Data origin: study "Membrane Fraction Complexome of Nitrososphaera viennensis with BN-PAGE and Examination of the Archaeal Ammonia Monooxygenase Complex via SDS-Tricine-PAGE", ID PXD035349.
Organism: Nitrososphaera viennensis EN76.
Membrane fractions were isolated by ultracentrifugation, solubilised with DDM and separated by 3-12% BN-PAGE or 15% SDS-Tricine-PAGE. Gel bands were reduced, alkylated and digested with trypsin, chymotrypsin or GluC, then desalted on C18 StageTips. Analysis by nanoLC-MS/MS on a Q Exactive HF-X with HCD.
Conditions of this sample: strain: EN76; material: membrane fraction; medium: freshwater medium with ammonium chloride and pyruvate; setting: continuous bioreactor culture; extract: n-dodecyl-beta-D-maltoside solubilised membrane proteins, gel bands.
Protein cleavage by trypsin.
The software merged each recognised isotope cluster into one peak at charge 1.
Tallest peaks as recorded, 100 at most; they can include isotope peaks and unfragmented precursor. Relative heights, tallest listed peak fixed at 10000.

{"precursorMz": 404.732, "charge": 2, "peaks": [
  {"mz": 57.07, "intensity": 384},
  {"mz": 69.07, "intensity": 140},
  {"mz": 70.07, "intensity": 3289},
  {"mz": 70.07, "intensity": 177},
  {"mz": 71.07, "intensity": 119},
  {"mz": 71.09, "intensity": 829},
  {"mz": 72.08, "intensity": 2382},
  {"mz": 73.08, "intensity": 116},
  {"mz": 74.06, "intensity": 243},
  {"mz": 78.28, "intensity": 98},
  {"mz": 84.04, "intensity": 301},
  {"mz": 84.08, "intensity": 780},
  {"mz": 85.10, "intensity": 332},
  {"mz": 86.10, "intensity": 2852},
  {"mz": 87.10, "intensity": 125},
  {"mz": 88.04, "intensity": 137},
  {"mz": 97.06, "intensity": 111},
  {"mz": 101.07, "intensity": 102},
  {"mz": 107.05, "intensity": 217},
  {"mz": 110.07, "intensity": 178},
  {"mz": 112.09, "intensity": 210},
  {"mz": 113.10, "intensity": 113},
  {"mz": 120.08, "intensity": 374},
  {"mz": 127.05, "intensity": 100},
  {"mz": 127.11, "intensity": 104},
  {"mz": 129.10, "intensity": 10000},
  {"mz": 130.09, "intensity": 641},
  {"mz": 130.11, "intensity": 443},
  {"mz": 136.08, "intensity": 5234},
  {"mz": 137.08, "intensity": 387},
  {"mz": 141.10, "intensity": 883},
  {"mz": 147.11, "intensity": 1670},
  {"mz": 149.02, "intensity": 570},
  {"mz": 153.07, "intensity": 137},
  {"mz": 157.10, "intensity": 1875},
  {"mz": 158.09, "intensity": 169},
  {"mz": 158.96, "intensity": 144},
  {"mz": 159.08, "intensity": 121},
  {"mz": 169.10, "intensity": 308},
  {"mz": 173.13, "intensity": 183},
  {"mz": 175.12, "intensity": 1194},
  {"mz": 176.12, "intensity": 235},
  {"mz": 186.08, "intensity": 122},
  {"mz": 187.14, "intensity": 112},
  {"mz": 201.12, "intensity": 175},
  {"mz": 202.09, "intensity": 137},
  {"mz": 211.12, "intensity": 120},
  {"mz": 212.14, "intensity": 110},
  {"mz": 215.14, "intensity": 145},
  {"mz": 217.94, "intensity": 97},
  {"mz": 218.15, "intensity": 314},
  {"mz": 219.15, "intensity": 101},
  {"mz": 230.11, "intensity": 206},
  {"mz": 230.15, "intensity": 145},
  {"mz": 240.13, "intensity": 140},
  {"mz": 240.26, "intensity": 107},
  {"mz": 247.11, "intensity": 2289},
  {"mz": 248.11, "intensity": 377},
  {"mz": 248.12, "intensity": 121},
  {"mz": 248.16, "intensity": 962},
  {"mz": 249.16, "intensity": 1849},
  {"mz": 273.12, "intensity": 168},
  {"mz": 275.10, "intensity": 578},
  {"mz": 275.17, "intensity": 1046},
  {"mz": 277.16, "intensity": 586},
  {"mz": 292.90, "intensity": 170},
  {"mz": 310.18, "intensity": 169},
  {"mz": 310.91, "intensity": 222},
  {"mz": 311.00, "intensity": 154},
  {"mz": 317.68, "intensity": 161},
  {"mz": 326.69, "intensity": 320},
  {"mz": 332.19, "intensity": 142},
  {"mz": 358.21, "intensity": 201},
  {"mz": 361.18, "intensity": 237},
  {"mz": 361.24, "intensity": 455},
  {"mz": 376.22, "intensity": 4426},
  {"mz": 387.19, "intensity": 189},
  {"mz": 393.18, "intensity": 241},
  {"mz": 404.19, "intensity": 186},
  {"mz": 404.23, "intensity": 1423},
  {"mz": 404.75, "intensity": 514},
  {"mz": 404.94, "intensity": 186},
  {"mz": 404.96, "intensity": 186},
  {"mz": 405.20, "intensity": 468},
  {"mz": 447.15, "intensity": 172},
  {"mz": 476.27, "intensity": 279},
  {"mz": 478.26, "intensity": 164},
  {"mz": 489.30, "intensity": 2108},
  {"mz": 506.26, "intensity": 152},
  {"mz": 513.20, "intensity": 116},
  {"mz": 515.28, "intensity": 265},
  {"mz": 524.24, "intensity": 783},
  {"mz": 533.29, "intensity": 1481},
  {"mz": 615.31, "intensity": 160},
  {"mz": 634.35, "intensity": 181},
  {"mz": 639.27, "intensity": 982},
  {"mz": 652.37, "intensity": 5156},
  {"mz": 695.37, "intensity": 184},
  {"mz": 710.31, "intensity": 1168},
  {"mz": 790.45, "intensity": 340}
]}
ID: GVYITGAK - very high
Molecular formula: C37H61N9O11; Calculated mass: 807.4491 Da; Intensity explained: 61%; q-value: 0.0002; Taxon: Nitrososphaera viennensis
Fragment ions: y_1 +K at 147.11; y_2 +A at 218.15; y_3 +G at 275.17; y_4 +T at 376.22; y_5 +I at 489.30; y_6 +Y at 652.37; y_6^2 at 326.69; b_2 +GV at 157.10; y_1-NH3 at 130.09; y_2-NH3 at 201.12; y_4-H2O at 358.21; y_6-H2O at 634.35; y_6-H2O^2 at 317.68; a_2 at 129.10; int(TG) at 159.08; int(IT-CO) at 187.14; int(IT) at 215.14; int(TGA) at 230.11; int(YI-CO) at 249.16; int(YI) at 277.16; V immonium at 72.08; T immonium at 74.06; K-NH3 immonium at 84.08; L/I immonium at 86.10; Y immonium at 136.08; V immonium+i at 73.08; L/I immonium+i at 87.10; a_2+i at 130.11; Y immonium+i at 137.08; y_2+i at 219.15